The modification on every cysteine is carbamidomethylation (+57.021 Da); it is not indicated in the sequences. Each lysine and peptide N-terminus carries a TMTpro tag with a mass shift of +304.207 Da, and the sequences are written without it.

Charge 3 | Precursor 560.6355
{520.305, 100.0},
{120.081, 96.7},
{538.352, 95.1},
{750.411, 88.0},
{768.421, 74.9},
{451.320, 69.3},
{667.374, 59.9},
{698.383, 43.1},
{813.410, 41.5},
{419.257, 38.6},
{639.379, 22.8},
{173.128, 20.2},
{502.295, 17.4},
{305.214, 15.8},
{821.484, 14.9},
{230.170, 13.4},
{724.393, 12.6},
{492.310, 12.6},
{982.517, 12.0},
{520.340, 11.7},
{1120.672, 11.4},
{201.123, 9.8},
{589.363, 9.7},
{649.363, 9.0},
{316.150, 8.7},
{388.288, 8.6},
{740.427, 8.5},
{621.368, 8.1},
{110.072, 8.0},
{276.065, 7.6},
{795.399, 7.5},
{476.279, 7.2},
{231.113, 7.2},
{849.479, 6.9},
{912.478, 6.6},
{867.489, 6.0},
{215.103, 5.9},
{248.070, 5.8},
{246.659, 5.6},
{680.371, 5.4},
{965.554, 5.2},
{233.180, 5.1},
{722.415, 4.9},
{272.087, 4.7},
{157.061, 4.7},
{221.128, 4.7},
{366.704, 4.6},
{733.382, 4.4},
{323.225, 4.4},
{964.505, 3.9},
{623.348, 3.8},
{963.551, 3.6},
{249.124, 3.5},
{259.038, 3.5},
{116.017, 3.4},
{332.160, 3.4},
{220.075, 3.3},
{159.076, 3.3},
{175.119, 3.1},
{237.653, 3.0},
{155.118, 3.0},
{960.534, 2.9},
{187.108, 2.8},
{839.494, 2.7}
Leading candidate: NTFTVDCSK
Posterior probability: 99%
Calculated monoisotopic mass: 1678.8846 Da; Error: +0.1 ppm; Share of listed intensity explained: 85%; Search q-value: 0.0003; Protein match: Filamin-C (FLNC, A0A9F5IMK9); Protein positions: 2657-2665; Precursor neutral mass: 1678.885 Da; Order not fixed by the main ion series: none
Peak identities:
mz,ion
520.305,b2
120.081,imm F
538.352,y2
750.411,b4-H2O
768.421,b4
451.320,y1
667.374,b3
698.383,y3
813.410,y4
419.257,b1
639.379,a3
173.128,int. TV-CO
502.295,b2-H2O
305.214,tag ion
492.310,a2
982.517,b6
520.340,y2-H2O
201.123,int. TV
649.363,b3-H2O
316.150,int. TVD
740.427,a4
276.065,int. DC
795.399,y4-H2O
231.113,int. TF-H2O
849.479,b5-H2O
912.478,y5
867.489,b5
215.103,int. VD
248.070,int. CS
680.371,y3-H2O
221.128,int. TF-CO
964.505,b6-H2O
249.124,int. TF
220.075,int. CS-CO
187.108,int. VD-CO
839.494,a5

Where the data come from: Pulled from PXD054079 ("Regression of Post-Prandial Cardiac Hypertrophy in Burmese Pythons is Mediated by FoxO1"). Origin (species): Python bivittatus. Recorded for this sample: material: heart ventricle tissue; mixed: pooled feeding timepoints (TMT multiplex). The sample was digested using trypsin. MS used: Q Exactive HF-X. Fragment peaks have been charge-reduced to 1+ wherever their charge could be determined.